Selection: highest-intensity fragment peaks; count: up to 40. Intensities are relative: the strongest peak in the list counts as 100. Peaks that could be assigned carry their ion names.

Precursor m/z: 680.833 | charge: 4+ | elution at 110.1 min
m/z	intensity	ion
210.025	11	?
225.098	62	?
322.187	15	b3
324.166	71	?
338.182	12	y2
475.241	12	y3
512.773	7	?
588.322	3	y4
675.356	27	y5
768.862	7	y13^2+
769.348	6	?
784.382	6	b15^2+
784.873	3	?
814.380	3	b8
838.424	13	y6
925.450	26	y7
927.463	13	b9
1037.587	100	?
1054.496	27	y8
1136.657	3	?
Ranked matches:
- AIHYSNAGIKEPNDGVESYSLHYR (99%)
Modified residues: none; Theoretical neutral mass: 2719.2990 Da; Share of listed intensity explained: 39%; Backbone bonds with an ion: 12 of 23; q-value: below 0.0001; Protein: Lipid A deacylase (pagL-I, Q88PW1); Location: 146-169

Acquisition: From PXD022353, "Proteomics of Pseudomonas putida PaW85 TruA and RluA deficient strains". Sample species: Pseudomonas putida KT2440. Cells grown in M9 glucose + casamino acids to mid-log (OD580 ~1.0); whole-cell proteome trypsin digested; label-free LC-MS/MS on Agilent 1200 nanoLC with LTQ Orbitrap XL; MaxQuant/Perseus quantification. The proteins had been digested by trypsin. Mass spectrometer: LTQ Orbitrap XL.